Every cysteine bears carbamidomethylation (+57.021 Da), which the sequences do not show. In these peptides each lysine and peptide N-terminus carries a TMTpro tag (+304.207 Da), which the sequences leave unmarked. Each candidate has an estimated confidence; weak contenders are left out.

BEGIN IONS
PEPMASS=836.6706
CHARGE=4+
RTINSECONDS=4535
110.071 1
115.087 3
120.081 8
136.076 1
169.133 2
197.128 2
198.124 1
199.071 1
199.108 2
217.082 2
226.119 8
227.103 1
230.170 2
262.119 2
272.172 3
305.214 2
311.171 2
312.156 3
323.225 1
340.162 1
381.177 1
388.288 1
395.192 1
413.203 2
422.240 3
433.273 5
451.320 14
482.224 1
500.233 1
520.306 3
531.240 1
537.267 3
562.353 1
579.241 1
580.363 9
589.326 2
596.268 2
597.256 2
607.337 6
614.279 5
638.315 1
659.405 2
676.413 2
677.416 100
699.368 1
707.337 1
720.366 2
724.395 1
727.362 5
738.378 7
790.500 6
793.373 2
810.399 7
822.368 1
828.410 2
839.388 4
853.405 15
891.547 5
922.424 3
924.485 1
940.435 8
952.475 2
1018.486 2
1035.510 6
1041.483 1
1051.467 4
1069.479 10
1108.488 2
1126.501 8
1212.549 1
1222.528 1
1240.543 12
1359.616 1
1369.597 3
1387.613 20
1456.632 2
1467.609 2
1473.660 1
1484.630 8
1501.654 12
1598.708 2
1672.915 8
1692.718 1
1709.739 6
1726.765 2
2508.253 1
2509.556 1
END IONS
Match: QSSMDSEGNFNPQPVDTSNITIPEK
Certainty: 0.99
Not ruled out: none
Mods: only the fixed ones
Elemental formula: C130[13C]14H229N33[15N]4O51S
Calculated mass: 3342.6535 Da
Bonds covered: 18 of 24
Protein: Ryanodine receptor 2 (Ryr2, B0LPN4)
Residues: 2684-2708
Organism: Rattus norvegicus
Marked peaks: 677.416 is y3 | 1387.613 is b10 | 853.405 is b5 | 451.320 is y1 | 1501.654 is b11 | 1240.543 is b9 | 1069.479 is b7 | 580.363 is y2 | 940.435 is b6 | 1126.501 is b8 | 1484.630 is b11-NH3 | 226.119 is int. PQ | 120.081 is immonium F | 738.378 is b4 | 607.337 is b3 | 790.500 is y4 | 1709.739 is b13-NH3 | 433.273 is b1 | 891.547 is y5 | 614.279 is int. PVDTSN | 1051.467 is b7-H2O | 312.156 is int. PVD | 1369.597 is b10-H2O | 922.424 is b6-H2O | 520.306 is b2 | 422.240 is int. PQPV | 537.267 is int. PQPVD | 1726.765 is b13 | 305.214 is cleaved tag | 1598.708 is b12 | 169.133 is int. PV-CO | 413.203 is int. PVDT | 262.119 is int. NF | 199.108 is int. PE-CO | 589.326 is b3-H2O | 197.128 is int. PV | 217.082 is int. SE | 1108.488 is b8-H2O | 720.366 is b4-H2O | 659.405 is y3-H2O | 1359.616 is a10 | 1212.549 is a9 | 227.103 is int. PE | 1222.528 is b9-H2O | 1041.483 is a7 | 1473.660 is a11 | 500.233 is int. PVDTS | 198.124 is int. PQ-CO | 199.071 is int. SE-H2O | 340.162 is int. NPQ | 638.315 is int. PQPVDT | 562.353 is y2-H2O

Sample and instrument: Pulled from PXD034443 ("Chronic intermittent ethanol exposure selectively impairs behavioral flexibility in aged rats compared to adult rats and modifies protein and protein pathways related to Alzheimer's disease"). The specimen is from Rattus norvegicus. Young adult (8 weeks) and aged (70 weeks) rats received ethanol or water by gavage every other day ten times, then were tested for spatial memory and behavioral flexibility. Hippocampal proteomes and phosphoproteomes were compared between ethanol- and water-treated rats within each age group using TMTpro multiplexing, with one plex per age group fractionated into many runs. Recorded for this sample: material: hippocampus; time: young adult (8 weeks old at start); tmt mix: ethanol gavage and water gavage rats; fraction: 18. Peptides were produced with trypsin as the protease. MS/MS acquired on Q Exactive HF.